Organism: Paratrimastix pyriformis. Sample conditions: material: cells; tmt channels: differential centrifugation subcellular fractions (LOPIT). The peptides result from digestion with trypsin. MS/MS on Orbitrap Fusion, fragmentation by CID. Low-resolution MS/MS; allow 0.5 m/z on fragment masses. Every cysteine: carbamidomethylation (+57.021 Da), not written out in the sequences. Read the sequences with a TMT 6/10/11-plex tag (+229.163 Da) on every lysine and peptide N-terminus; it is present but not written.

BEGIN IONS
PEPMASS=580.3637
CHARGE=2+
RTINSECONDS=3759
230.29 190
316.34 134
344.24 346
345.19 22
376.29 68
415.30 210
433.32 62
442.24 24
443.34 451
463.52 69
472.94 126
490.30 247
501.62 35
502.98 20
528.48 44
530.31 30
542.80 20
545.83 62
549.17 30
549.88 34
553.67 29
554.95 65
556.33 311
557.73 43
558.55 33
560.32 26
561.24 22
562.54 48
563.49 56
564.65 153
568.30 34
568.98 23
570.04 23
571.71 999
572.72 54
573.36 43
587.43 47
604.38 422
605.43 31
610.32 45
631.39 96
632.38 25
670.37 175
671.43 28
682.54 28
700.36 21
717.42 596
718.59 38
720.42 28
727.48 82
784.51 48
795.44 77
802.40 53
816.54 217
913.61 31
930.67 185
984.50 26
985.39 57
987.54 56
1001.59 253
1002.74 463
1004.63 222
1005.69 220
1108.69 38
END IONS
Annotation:
376.29	y1
433.32	y2
490.30	y3
604.38	y4
717.42	y5
816.54	y6
344.24	b1
443.34	b2
556.33	b3
670.37	b4
727.48	b5
784.51	b6
587.43	y4-NH3
700.36	y5-NH3
316.34	a1
528.48	a3
415.30	a2 or y2-H2O
571.71	p-H2O²⁺
605.43	y4 M+1
671.43	b4 M+1
718.59	y5 M+1
Call: NVLNGGK
Match probability: 99%
PTMs: only the fixed ones
Molecular formula: C45[13C]8H92N12[15N]2O14
Calculated mass: 1158.7127 Da
Precursor mass error: +0.2 ppm
Intensity explained: 59%
Bond coverage: 6 of 6
Measured neutral mass: 1158.713 Da
Residues the ladder does not order: none